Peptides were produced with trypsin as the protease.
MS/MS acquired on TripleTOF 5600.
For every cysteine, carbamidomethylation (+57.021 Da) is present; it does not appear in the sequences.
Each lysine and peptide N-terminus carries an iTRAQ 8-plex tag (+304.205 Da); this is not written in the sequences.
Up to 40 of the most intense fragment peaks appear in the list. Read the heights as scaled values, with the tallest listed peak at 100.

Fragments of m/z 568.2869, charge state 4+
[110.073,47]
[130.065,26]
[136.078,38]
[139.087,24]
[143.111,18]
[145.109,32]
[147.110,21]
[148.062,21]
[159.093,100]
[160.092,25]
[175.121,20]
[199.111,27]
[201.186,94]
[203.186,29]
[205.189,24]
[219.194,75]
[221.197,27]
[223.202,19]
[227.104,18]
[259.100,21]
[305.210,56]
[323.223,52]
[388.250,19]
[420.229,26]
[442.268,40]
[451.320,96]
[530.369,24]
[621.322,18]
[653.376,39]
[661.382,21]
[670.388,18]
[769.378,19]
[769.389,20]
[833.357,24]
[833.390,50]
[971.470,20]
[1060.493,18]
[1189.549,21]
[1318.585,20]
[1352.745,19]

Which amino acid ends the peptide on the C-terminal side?
Lysine, K.

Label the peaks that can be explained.
451.320 = y1; 653.376 = y3; 833.390 = b4; 1060.493 = b6; 1189.549 = b7; 1318.585 = b8; 769.378 = b4-CH4SO; 110.073 = imm H; 159.093 = imm W; 305.210 = whole tag

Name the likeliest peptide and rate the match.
{"M(+15.99)HEDINEEWISDK": "98%"}

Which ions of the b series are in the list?
b4, b6, b7 and b8.

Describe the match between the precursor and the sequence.
The mass error is +1.7 ppm, as the calculated m/z is 568.2859.

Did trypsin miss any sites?
Missed cleavages: none.

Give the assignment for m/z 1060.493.
The peak at m/z 1060.493 is the ion b6, which here means the first 6 residues (MHEDIN), charge 1+.